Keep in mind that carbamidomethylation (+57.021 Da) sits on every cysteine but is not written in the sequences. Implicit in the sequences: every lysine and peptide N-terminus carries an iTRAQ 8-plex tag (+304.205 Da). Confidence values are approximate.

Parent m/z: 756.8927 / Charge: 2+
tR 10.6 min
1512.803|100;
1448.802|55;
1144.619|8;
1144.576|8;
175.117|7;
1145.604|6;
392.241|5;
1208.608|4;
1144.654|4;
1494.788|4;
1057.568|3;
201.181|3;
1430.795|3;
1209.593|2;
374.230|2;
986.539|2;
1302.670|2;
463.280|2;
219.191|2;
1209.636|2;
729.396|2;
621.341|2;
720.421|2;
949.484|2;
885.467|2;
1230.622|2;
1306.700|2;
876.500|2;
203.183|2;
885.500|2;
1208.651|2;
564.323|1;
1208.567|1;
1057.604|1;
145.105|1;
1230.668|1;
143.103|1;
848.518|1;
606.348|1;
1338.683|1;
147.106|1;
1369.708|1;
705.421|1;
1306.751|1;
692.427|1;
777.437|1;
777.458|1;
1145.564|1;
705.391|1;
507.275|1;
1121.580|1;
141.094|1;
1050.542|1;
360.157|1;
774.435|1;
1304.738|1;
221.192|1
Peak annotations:
175.12 → y1
360.16 → y3-NH3
392.24 → b1
463.28 → b2
564.32 → b3
621.34 → b4
720.42 → b5
777.44 → b6
876.50 → b7
949.48 → y9
1050.54 → y10
1121.58 → y11
1338.68 → b11
Candidate: SATGVGVM[+15.9949]LSDR
ID confidence: high
PTMs: oxidation on M8
Molecular formula: C55[13C]7H109N18[15N]O22S
Monoisotopic mass: 1511.7920 Da
Precursor mass error: -14.0 ppm
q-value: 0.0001
Observed mass: 1511.771 Da
Order taken from the database: M8-D11

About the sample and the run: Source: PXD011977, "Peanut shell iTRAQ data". In terms of species, the sample is from Arachis hypogaea. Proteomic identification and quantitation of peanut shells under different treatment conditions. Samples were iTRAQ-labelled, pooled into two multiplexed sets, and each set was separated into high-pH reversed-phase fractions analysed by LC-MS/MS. Conditions of this sample: run type: fraction series; material: shell; extract: high-pH reversed-phase peptide fraction; itraq channels: mixed treatment conditions. Enzymatic digestion was performed using trypsin. Spectra were acquired on TripleTOF 5600.